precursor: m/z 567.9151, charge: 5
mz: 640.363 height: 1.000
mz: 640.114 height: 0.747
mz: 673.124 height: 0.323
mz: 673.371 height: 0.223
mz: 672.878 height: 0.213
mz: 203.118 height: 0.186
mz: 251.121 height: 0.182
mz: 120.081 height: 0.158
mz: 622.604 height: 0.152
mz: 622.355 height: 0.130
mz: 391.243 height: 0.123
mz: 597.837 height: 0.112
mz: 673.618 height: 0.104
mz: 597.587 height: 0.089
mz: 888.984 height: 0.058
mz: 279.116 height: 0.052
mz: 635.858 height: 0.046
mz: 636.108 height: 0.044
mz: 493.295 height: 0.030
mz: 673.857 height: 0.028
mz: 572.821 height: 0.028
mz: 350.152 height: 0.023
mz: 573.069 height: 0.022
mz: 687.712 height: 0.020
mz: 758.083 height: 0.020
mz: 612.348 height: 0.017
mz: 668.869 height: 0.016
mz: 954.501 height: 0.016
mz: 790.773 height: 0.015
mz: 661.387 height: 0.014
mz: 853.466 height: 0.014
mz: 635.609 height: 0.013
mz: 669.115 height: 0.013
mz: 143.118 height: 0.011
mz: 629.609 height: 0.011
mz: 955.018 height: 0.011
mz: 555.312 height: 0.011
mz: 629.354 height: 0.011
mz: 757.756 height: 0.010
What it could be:
- FMAVVARPEEIDRVLVNDLHRLSR	0.90
Formula: C124H207N39O35S | Theoretical neutral mass: 2834.5338 Da | Mass error: +1.9 ppm | Matched intensity: 15% | Residues whose order the peaks leave open: F1-M2, V4-R7, P8-E9, E10-D12, V14-L15, V16-D18, L19-R24
Fragment matches:
120.081: immonium F
251.121: a2
279.116: b2
350.152: b3
391.243: y6^2+
493.295: y12^3+
555.312: y9^2+
612.348: y15^3+
661.387: y11^2+
687.712: y17^3+

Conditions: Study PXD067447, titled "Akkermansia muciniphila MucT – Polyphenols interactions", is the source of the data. This one is from Akkermansia muciniphila ATCC BAA-835. Sample conditions: strain: MucT (ATCC BAA-835); material: cells; medium: basal medium; treatment: vehicle control; time: 21 h. The proteins underwent trypsin digestion. Peptides were fragmented with HCD and the spectra were recorded on Orbitrap Exploris 480.